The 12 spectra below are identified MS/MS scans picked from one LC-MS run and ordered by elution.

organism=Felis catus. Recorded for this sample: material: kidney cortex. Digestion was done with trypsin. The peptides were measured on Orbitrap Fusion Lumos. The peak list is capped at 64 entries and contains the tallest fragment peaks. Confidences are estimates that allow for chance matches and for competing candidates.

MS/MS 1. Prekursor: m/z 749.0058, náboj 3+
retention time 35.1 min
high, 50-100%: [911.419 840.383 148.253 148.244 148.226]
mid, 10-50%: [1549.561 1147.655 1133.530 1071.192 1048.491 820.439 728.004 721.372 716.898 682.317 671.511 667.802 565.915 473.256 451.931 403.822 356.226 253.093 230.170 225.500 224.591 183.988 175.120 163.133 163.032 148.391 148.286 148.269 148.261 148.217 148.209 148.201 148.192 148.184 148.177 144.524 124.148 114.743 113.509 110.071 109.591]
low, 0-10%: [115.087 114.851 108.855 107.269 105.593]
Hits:
#1 (+229.16)-QDFTVM(+15.99)DDHAGTYGTGER (fairly confident, 90%)
Precursor mass error: -0.0 ppm; Precursor neutral mass: 2243.996 Da; Stretches of unproven order: Q1-D2, F3-T4, M6-D8, G11-T12, Y13-E17
Fragment assignments: 175.12 = y1+ | 682.32 = y6+ | 840.38 = y8+ | 911.42 = y9+ | 1048.49 = y10+ | 473.26 = b2+ | 721.37 = b4+ | 820.44 = b5+ | 667.80 = b9++ | 1133.53 = b8-CH4SO+ | 110.07 = H immonium | 230.17 = whole tag

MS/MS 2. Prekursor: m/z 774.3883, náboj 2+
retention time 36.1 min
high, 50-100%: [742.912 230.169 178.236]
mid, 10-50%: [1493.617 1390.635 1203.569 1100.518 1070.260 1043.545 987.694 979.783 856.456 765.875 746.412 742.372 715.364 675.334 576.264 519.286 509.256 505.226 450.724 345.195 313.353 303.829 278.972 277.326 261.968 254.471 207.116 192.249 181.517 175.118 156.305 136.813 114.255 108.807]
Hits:
#1 (+229.16)-DC(+57.02)PLNAEAVSSR (confident, 99%)
Precursor mass error: +0.5 ppm; Precursor neutral mass: 1546.762 Da; Stretches of unproven order: P3-L4, N5-E7, V9-S11
Fragment assignments: 175.12 = y1+ | 519.29 = y5+ | 1043.55 = y10+ | 1203.57 = y11+ | 345.20 = b1+ | 505.23 = b2+ | 715.36 = b4+ | 1100.52 = b8+ | 765.88 = precursor-NH3++ | 230.17 = whole tag

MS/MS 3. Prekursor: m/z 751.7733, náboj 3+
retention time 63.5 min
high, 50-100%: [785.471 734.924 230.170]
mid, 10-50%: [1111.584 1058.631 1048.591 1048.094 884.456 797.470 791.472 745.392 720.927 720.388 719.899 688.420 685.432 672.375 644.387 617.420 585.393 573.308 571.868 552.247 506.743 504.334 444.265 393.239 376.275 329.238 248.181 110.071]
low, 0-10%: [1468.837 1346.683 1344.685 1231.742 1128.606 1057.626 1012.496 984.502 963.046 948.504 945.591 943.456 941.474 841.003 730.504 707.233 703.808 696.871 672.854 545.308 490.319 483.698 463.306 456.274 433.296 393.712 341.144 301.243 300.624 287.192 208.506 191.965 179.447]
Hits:
#1 (+229.16)-VDEVPDGAVK(+229.16)PPTNK(+229.16) (confident, 99%)
Precursor mass error: -0.2 ppm; Precursor neutral mass: 2252.298 Da; Stretches of unproven order: P5-D6, A8-V9, P12-T13
Fragment assignments: 376.28 = y1+ | 490.32 = y2+ | 688.42 = y4+ | 785.47 = y5+ | 393.24 = y5++ | 571.87 = y6++ | 685.43 = y9++ | 791.47 = y11++ | 841.00 = y12++ | 963.05 = y14++ | 329.24 = b1+ | 444.27 = b2+ | 573.31 = b3+ | 672.38 = b4+ | 884.46 = b6+ | 941.47 = b7+ | 1111.58 = b9+ | 1468.84 = b10+ | 734.92 = b10++ | 301.24 = a1+ | 545.31 = a3+ | 341.14 = int PDGA | 585.39 = int GAVK(+229.16) | 797.47 = int PDGAVK(+229.16) | 230.17 = whole tag

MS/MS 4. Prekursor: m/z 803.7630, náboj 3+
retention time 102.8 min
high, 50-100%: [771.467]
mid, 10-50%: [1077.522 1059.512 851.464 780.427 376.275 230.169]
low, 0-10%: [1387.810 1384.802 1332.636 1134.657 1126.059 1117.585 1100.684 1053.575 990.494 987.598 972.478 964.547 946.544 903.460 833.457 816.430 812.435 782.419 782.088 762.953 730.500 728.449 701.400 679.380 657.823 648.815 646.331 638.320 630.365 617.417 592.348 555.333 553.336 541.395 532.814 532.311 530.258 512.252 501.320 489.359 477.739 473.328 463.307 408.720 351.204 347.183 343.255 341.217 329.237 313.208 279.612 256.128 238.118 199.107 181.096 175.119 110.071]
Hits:
#1 (+229.16)-VTAEADSSSPTGILATSESK(+229.16) (confident, 99%)
Precursor mass error: -0.7 ppm; Precursor neutral mass: 2408.267 Da; Stretches of unproven order: T2-A3, P10-T11
Fragment assignments: 376.28 = y1+ | 463.31 = y2+ | 592.35 = y3+ | 679.38 = y4+ | 780.43 = y5+ | 851.46 = y6+ | 964.55 = y7+ | 1134.66 = y9+ | 329.24 = b1+ | 501.32 = b3+ | 630.37 = b4+ | 701.40 = b5+ | 816.43 = b6+ | 903.46 = b7+ | 990.49 = b8+ | 1077.52 = b9+ | 1332.64 = b12+ | 833.46 = y6-H2O+ | 946.54 = y7-H2O+ | 972.48 = b8-H2O+ | 1059.51 = b9-H2O+ | 473.33 = a3+ | 238.12 = int PTG-H2O | 256.13 = int PTG | 553.34 = int PTGILA | 230.17 = whole tag

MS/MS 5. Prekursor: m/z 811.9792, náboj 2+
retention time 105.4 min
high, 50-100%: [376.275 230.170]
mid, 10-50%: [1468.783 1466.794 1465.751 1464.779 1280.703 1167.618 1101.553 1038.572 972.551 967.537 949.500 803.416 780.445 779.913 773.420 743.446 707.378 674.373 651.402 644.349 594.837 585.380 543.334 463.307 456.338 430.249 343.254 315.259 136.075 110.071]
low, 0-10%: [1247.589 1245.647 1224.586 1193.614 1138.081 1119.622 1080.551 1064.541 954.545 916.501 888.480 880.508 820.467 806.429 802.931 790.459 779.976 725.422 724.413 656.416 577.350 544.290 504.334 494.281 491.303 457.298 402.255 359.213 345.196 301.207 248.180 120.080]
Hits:
#1 (+229.16)-LLEASTQFQK(+229.16) (confident, 99%)
Precursor mass error: -0.4 ppm; Precursor neutral mass: 1621.944 Da; Stretches of unproven order: T6-Q7
Fragment assignments: 376.28 = y1+ | 504.33 = y2+ | 651.40 = y3+ | 880.51 = y5+ | 967.54 = y6+ | 1038.57 = y7+ | 1167.62 = y8+ | 1280.70 = y9+ | 343.25 = b1+ | 456.34 = b2+ | 585.38 = b3+ | 656.42 = b4+ | 743.45 = b5+ | 972.55 = b7+ | 1119.62 = b8+ | 954.55 = b7-H2O+ | 315.26 = a1+ | 120.08 = F immonium | 230.17 = whole tag

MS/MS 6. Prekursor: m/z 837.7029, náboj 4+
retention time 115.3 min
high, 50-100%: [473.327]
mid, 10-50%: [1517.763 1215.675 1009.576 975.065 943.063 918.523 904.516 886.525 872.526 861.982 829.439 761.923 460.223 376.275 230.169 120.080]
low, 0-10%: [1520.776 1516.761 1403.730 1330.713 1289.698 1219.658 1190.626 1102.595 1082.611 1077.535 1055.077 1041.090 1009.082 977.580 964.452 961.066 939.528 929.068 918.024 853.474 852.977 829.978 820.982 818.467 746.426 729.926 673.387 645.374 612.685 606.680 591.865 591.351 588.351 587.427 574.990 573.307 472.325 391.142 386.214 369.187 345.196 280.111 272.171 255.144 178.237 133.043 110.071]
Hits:
#1 (+229.16)-K(+229.16)PM(+15.99)PPRPEDLSIIC(+57.02)FTSGTTGDPK(+229.16) (confident, 99%)
Precursor mass error: -1.5 ppm; Precursor neutral mass: 3346.782 Da; Stretches of unproven order: P2-D9, F15-T19
Fragment assignments: 376.28 = y1+ | 473.33 = y2+ | 588.35 = y3+ | 645.37 = y4+ | 746.43 = y5+ | 587.43 = b1+ | 761.92 = b9++ | 818.47 = b10++ | 861.98 = b11++ | 574.99 = b11+++ | 918.52 = b12++ | 612.69 = b12+++ | 975.07 = b13++ | 1055.08 = b14++ | 852.98 = b11-H2O++ | 853.47 = b11-NH3++ | 120.08 = F immonium | 133.04 = C(cam) immonium | 230.17 = whole tag

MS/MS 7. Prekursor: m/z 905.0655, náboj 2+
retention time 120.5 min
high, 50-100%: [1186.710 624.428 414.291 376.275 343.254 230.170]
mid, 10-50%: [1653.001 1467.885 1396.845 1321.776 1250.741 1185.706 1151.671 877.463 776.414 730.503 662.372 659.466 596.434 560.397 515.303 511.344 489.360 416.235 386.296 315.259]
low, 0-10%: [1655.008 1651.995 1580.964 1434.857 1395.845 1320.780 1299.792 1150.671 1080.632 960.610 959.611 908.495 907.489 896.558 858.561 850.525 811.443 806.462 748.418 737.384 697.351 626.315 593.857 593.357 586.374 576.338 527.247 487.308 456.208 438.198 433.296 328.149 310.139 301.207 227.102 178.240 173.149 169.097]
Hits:
#1 (+229.16)-LAPIPETQAVAIK(+229.16) (confident, 99%)
Precursor mass error: -0.7 ppm; Precursor neutral mass: 1808.116 Da; Stretches of unproven order: P5-E6
Fragment assignments: 376.28 = y1+ | 489.36 = y2+ | 560.40 = y3+ | 659.47 = y4+ | 730.50 = y5+ | 858.56 = y6+ | 959.61 = y7+ | 1185.71 = y9+ | 593.36 = y9++ | 1395.85 = y11+ | 343.25 = b1+ | 414.29 = b2+ | 511.34 = b3+ | 624.43 = b4+ | 850.53 = b6+ | 1150.67 = b9+ | 1320.78 = b11+ | 315.26 = a1+ | 386.30 = a2+ | 596.43 = a4+ | 896.56 = precursor-NH3++ | 169.10 = int AP | 227.10 = int PE | 310.14 = int PET-H2O | 328.15 = int PET | 456.21 = int PETQ | 527.25 = int PETQA | 626.32 = int PETQAV | 230.17 = whole tag | 960.61 = y7+ M+1

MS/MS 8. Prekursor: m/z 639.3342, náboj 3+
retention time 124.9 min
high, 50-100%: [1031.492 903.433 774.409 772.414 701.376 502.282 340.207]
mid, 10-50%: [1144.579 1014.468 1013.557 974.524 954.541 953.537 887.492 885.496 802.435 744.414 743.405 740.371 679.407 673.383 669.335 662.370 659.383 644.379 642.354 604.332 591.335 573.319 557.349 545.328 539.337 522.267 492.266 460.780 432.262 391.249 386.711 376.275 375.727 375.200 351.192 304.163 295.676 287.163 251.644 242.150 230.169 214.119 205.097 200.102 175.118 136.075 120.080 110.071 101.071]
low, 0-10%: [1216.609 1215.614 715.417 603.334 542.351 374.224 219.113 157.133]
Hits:
#1 (+229.16)-SGQAQALQYAFFAER (confident, 99%)
Precursor mass error: +0.9 ppm; Precursor neutral mass: 1914.981 Da; Stretches of unproven order: S1-G2
Fragment assignments: 175.12 = y1+ | 304.16 = y2+ | 375.20 = y3+ | 522.27 = y4+ | 669.34 = y5+ | 740.37 = y6+ | 903.43 = y7+ | 1031.49 = y8+ | 1144.58 = y9+ | 1215.61 = y10+ | 374.22 = b2+ | 502.28 = b3+ | 573.32 = b4+ | 701.38 = b5+ | 772.41 = b6+ | 885.50 = b7+ | 1013.56 = b8+ | 1014.47 = y8-NH3+ | 673.38 = a5+ | 744.41 = a6+ | 200.10 = int QA | 219.11 = int AF | 242.15 = int LQ | 101.07 = Q immonium | 120.08 = F immonium | 136.08 = Y immonium | 230.17 = whole tag | 1216.61 = y10+ M+1

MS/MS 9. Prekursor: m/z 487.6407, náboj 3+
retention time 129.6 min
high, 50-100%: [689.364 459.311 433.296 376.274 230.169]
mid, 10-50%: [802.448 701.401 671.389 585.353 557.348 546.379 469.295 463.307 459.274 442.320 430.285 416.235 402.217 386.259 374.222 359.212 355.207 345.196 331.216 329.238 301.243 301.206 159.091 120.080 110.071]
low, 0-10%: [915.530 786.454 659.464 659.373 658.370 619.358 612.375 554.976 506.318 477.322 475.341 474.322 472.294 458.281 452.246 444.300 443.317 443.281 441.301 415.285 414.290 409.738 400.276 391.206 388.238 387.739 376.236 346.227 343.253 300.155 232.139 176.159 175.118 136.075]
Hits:
#1 (+229.16)-SGLSDIILGK(+229.16) (confident, 99%)
Precursor mass error: -0.9 ppm; Precursor neutral mass: 1459.900 Da; Stretches of unproven order: S1-G2, L3-D5
Fragment assignments: 376.27 = y1+ | 433.30 = y2+ | 546.38 = y3+ | 659.46 = y4+ | 374.22 = b2+ | 689.36 = b5+ | 802.45 = b6+ | 915.53 = b7+ | 415.29 = y2-H2O+ | 469.30 = b3-H2O+ | 346.23 = a2+ | 459.31 = a3+ | 230.17 = whole tag

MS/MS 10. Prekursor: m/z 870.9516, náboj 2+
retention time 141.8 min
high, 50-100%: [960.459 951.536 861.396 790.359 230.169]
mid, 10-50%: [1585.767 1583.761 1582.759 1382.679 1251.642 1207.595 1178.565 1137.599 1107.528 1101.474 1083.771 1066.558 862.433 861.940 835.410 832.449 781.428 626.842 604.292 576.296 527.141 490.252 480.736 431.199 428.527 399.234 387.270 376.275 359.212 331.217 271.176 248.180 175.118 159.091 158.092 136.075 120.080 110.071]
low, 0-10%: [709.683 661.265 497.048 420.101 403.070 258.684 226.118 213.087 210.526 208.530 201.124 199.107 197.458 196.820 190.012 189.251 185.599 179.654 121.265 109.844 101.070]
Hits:
#1 (+229.16)-EMNADAVFAFQLR (confident, 99%)
Precursor mass error: +1.1 ppm; Precursor neutral mass: 1739.889 Da; Stretches of unproven order: F10-L12
Fragment assignments: 175.12 = y1+ | 781.43 = y6+ | 951.54 = y8+ | 1066.56 = y9+ | 1137.60 = y10+ | 1251.64 = y11+ | 1382.68 = y12+ | 359.21 = b1+ | 490.25 = b2+ | 604.29 = b3+ | 790.36 = b5+ | 861.40 = b6+ | 960.46 = b7+ | 1107.53 = b8+ | 1178.57 = b9+ | 158.09 = y1-NH3+ | 271.18 = y2-NH3+ | 399.23 = y3-NH3+ | 331.22 = a1+ | 576.30 = a3+ | 861.94 = precursor-H2O++ | 862.43 = precursor-NH3++ | 101.07 = Q immonium | 120.08 = F immonium | 230.17 = whole tag

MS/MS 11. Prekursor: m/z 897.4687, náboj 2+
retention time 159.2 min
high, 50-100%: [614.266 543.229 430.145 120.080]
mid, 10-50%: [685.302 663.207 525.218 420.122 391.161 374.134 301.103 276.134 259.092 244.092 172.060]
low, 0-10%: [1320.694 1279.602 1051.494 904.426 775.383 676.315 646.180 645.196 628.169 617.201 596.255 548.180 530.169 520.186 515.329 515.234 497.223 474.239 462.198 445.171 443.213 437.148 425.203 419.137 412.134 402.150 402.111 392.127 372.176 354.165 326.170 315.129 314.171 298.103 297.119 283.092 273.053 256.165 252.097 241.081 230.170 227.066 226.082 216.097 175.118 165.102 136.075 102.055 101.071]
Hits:
#1 (+229.16)-EDAMVEFVELLNR (fairly confident, 90%)
Precursor mass error: -0.2 ppm; Precursor neutral mass: 1792.923 Da; Stretches of unproven order: E1-D2, A3-M4, V8-E9, L10-N12
Fragment assignments: 175.12 = y1+ | 515.33 = y4+ | 1320.69 = y11+ | 474.24 = b2+ | 676.32 = b4+ | 775.38 = b5+ | 904.43 = b6+ | 1051.49 = b7+ | 1279.60 = b9+ | 102.06 = E immonium | 120.08 = F immonium | 230.17 = whole tag

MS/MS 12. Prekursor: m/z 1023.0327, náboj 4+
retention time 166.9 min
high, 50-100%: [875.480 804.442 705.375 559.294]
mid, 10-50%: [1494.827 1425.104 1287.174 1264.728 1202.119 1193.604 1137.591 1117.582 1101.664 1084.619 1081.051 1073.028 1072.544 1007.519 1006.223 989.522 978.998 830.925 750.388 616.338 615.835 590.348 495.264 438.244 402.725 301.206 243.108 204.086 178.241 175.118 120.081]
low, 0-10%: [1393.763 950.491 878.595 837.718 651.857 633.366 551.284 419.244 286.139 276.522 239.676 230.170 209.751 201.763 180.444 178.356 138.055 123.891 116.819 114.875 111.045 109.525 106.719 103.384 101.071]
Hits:
#1 (+229.16)-AFAADVANQLATDAVQIFGGSGFNTEYPVEK(+229.16)LMR (confident, 99%)
Precursor mass error: -1.6 ppm; Precursor neutral mass: 4088.102 Da; Stretches of unproven order: F2-A4, L10-Q16, S21-N24, P28-K31, L32-M33
Fragment assignments: 175.12 = y1+ | 419.24 = y3+ | 1101.66 = y7+ | 1264.73 = y8+ | 1393.76 = y9+ | 1494.83 = y10+ | 950.49 = y14++ | 979.00 = y15++ | 1007.52 = y16++ | 1081.05 = y17++ | 1137.59 = y18++ | 301.21 = b1+ | 590.35 = b4+ | 705.38 = b5+ | 804.44 = b6+ | 875.48 = b7+ | 989.52 = b8+ | 1117.58 = b9+ | 1072.54 = y17-NH3++ | 243.11 = int NQ | 286.14 = int ADV | 101.07 = Q immonium | 120.08 = F immonium | 230.17 = whole tag